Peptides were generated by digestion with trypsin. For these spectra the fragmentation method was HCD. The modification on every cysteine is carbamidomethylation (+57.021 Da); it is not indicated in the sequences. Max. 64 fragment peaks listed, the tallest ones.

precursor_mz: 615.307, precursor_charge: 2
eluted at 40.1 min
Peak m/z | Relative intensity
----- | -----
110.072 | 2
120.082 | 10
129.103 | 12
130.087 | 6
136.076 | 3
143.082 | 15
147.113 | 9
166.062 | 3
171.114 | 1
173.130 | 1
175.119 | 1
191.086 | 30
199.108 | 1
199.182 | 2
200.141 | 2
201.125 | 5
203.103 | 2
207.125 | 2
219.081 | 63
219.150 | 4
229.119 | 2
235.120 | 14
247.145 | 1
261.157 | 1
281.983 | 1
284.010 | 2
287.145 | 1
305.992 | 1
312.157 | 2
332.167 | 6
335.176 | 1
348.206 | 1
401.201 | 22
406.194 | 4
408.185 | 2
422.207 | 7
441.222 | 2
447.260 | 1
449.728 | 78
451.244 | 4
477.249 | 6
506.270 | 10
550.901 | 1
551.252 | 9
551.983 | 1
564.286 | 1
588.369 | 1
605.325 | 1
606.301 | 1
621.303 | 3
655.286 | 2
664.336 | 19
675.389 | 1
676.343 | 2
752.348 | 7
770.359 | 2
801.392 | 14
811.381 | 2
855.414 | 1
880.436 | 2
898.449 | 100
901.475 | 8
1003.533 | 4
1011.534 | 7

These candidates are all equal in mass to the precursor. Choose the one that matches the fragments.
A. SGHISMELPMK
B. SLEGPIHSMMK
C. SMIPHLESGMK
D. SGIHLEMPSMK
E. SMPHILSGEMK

C: SMIPHLESGMK. Totals of matched b and y ions: 2 for A, 3 for B, 13 for C, 1 for D and 6 for E.

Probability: 99%
Interpreted peaks: {"imm(H)": 110.072, "y1-H2O": 129.103, "y1-NH3": 130.087, "y1": 147.113, "a2": 191.086, "int. PH-CO": 207.125, "b2": 219.081, "int. PH": 235.120, "b3": 332.167, "y3": 335.176, "int. IPH": 348.206, "y7^2": 401.201, "y4": 422.207, "y8^2": 449.728, "int. PHLE": 477.249, "y9^2": 506.270, "y5": 551.252, "precursor-H2O^2": 606.301, "int. PHLESG": 621.303, "y6": 664.336, "y7": 801.392, "y8-H2O": 880.436, "y8": 898.449, "y9": 1011.534}